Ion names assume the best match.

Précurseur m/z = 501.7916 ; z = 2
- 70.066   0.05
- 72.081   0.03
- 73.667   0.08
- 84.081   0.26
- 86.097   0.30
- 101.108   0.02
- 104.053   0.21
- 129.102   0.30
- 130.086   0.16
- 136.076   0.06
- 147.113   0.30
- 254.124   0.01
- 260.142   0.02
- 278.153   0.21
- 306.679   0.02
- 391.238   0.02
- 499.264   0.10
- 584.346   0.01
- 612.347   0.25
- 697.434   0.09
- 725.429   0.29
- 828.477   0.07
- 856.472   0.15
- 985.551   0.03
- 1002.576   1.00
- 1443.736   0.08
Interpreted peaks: y1 at 147.113 | y2 at 278.153 | y3 at 391.238 | b4 at 499.264 | b5 at 612.347 | b5(2+) at 306.679 | b6 at 725.429 | b7 at 856.472 | y1-H2O at 129.102 | y1-NH3 at 130.086 | y2-H2O at 260.142 | b2-NH3 at 254.124 | a6 at 697.434 | a7 at 828.477 | precursor at 1002.576 | imm(V) at 72.081 | imm(K-NH3) at 84.081 | imm(L/I) at 86.097 | imm(K) at 101.108 | imm(M) at 104.053
Sequences that fit:
* NRVEIIMK (99%)
Mods: none | Molecular formula: C43H79N13O12S | Mass error: -0.5 ppm | Bond coverage: 4 of 7 | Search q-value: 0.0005

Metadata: Sample origin: Nematostella vectensis. The enzyme used for digestion was trypsin. The instrument in this experiment was Q Exactive. Where isotope peaks gave a fragment's charge, it was converted to its singly charged m/z.